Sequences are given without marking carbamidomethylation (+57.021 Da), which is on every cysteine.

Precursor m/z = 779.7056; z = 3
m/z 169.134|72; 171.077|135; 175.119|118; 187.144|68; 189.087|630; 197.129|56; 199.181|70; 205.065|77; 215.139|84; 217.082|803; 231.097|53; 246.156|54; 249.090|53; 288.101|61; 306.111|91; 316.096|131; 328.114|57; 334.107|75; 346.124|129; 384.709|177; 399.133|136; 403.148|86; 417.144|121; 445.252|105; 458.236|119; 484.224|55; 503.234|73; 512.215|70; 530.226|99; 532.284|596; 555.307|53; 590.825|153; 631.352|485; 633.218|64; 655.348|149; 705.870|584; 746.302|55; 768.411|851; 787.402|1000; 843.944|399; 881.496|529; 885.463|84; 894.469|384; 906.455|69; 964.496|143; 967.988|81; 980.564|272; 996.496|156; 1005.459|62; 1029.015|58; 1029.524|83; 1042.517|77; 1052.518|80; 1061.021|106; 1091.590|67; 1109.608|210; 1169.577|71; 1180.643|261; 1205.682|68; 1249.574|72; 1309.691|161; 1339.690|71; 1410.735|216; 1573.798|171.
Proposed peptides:
#1 SEEGM[+15.9949]TLYTEAEVLHVSAQAR (0.99)
Mods: oxidation on M5
Calculated mass: 2336.0954 Da
Error: -0.2 ppm
Cleavages seen: 18 of 20
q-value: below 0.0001
Measured neutral mass: 2336.095 Da
Fragment matches: 175.119 -> y1, 246.156 -> y2, 445.252 -> y4, 532.284 -> y5, 631.352 -> y6, 768.411 -> y7, 384.709 -> y7(2+), 881.496 -> y8, 980.564 -> y9, 1109.608 -> y10, 555.307 -> y10(2+), 1180.643 -> y11, 590.825 -> y11(2+), 1309.691 -> y12, 655.348 -> y12(2+), 1410.735 -> y13, 705.870 -> y13(2+), 1573.798 -> y14, 787.402 -> y14(2+), 843.944 -> y15(2+), 894.469 -> y16(2+), 967.988 -> y17(2+), 996.496 -> y18(2+), 1061.021 -> y19(2+), 217.082 -> b2, 346.124 -> b3, 403.148 -> b4, 1091.590 -> y10-18, 885.463 -> y16-18(2+), 964.496 -> y18-64(2+), 1029.015 -> y19-64(2+), 328.114 -> b3-18, 633.218 -> b6-18, 746.302 -> b7-18, 189.087 -> a2, 187.144 -> internal TL-28, 197.129 -> internal TL-18, 205.065 -> internal GM[+15.9949], 215.139 -> internal TL, 231.097 -> internal TE, 249.090 -> internal M[+15.9949]T, 288.101 -> internal GM[+15.9949]T-18, 306.111 -> internal GM[+15.9949]T, 316.096 -> internal EGM[+15.9949]-18, 334.107 -> internal EGM[+15.9949], 1029.524 -> y19-64(2+) M+1

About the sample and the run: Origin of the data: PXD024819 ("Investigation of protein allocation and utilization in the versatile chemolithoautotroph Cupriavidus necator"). Species of origin: Cupriavidus necator H16. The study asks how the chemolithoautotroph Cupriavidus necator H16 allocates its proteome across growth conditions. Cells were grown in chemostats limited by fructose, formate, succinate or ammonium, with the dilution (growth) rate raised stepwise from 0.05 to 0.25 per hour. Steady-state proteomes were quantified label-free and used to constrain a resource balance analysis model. Sample conditions: strain: H16 (DSM 428); genome: GCA_000009285.2; material: whole cells; setting: chemostat steady state; medium: minimal medium, ammonium limitation (fructose carbon source); dilution rate: 0.20 per hour. Protease for the digest: trypsin. Setup: Q Exactive HF, HCD.